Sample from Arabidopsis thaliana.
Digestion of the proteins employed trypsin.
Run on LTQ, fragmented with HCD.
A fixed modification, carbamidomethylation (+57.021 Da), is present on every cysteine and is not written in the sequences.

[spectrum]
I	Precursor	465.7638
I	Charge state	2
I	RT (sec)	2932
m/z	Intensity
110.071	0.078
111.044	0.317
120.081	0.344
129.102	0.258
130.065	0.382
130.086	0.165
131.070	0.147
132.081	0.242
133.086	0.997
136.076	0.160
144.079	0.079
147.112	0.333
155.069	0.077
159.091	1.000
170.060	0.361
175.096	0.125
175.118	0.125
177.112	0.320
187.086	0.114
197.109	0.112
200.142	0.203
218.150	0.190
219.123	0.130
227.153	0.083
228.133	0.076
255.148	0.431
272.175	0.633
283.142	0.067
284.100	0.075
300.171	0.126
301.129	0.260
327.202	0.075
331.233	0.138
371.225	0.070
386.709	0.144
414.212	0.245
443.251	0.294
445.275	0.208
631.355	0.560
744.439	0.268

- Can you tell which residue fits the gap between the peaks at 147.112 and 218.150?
  With a residue mass of 71.037, alanine (A) matches the gap of 71.038.

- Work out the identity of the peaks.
  147.11 → y1
218.15 → y2
331.23 → y3
445.28 → y4
631.36 → y5
744.44 → y6
300.17 → b2
129.10 → y1-H2O
130.09 → y1-NH3
272.18 → a2
414.21 → int LWN
159.09 → W immonium

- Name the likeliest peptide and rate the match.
  1) WLWNLAK (near certain)

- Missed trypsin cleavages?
  No missed sites.

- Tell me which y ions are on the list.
  y1, y2, y3, y4, y5 and y6.

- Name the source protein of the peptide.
  Lipoxygenase 2, chloroplastic (LOX2, P38418), residues 532 to 538; number of other genes with the same peptide: 4.

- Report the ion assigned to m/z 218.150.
  You are looking at y2 at m/z 218.150, which corresponds to the last 2 residues (AK), charge 1+.